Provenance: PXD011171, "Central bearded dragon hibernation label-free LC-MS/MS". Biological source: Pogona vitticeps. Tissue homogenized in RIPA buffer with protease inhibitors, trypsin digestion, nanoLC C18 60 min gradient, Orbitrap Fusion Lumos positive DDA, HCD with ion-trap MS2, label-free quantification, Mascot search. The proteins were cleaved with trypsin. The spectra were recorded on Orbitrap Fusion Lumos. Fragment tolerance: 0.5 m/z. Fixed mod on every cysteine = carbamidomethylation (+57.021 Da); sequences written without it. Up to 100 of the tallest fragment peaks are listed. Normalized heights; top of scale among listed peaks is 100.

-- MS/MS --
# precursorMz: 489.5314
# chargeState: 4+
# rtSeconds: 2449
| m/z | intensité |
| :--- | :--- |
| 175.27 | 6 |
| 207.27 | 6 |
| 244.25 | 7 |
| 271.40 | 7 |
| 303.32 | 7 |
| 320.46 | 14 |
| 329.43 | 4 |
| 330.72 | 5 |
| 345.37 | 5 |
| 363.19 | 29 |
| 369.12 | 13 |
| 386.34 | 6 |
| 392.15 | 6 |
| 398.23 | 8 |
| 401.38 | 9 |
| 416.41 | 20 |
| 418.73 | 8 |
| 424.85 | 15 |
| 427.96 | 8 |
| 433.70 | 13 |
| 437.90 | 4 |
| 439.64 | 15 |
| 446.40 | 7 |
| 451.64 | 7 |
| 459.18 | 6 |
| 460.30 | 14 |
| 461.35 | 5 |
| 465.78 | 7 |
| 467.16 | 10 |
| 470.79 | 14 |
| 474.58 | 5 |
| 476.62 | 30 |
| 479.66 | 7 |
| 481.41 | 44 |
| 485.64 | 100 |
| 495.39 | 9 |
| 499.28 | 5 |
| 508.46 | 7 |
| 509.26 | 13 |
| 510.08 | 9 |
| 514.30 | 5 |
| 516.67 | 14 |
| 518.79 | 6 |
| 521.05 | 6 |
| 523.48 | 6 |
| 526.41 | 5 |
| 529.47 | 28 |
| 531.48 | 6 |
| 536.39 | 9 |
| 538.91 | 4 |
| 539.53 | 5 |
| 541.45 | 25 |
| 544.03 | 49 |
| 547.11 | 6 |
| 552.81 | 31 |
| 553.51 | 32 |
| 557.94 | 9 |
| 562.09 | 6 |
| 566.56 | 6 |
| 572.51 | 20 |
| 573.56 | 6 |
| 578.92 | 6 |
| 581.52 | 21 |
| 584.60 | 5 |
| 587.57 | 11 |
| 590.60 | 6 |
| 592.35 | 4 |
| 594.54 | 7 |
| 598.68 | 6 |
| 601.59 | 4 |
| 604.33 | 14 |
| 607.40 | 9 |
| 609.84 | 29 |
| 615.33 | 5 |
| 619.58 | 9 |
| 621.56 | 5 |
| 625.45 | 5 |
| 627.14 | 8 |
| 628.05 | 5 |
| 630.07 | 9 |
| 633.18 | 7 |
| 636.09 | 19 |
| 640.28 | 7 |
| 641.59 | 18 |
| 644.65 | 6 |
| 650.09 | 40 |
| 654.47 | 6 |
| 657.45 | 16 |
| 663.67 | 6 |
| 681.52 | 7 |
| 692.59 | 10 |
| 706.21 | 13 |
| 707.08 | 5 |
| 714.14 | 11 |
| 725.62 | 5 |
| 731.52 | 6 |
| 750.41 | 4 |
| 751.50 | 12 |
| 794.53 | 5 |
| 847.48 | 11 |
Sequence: KLRQQQHLEHQLLQR (prob. 0.99)
PTMs: none | Chemical formula: C84H143N31O23 | Calculated mass: 1954.0973 Da | Mass error: -0.4 ppm | Cleavages seen: 10 of 14 | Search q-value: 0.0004 | Source protein: Neurosecretory protein VGF (VGF, A0A6J0TCD3) | Location: 302-316 | Observed mass: 1954.096 Da
Labelled peaks: 175.27: y1, 303.32: y2, 416.41: y3, 529.47: y4, 657.45: y5, 794.53: y6, 587.57: y9 2+, 526.41: b4, 654.47: b5, 460.30: b7 2+, 581.52: b9 2+, 650.09: b10 2+, 714.14: b11 2+